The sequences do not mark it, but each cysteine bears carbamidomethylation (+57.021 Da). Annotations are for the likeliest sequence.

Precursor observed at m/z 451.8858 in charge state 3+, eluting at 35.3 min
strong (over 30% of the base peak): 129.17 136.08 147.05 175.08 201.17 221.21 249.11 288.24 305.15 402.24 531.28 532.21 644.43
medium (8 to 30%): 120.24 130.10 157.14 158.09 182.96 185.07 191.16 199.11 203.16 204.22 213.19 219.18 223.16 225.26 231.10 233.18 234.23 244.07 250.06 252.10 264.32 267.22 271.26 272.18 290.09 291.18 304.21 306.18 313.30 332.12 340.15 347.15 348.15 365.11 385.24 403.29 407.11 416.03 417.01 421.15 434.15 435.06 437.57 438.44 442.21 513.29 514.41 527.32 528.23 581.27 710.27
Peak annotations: imm Y (136.08), b2^2 (147.05), y1-18 (157.14), y1-17 (158.09), y1 (175.08), y2 (288.24), y3-17 (385.24), y3 (402.24), b3 (421.15), y4-18 (513.29), y4 (531.28), y4 13C (532.21), b4 (581.27), y5 (644.43), b5 (710.27)
Candidate: KYECELENLR
How sure: 99%
Also possible: n/a
Mods: only the fixed ones; Theoretical neutral mass: 1352.6395 Da; Mass error: -2.9 ppm; Explained intensity: 37%; Neutral mass: 1352.636 Da

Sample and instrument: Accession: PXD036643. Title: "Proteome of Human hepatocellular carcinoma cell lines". Sample organism: Homo sapiens. Conditions of this sample: run type: fraction series; strain: HCCLM3; material: cultured cells; health: hepatocellular carcinoma; medium: DMEM with 10% fetal bovine serum; extract: whole-cell lysate tryptic peptides, high-pH reversed-phase fractionated; fraction: 2. Digest: trypsin. Tandem mass spectra were obtained on Q Exactive HF by means of HCD fragmentation. MS2 resolution: low (0.5 m/z tolerance).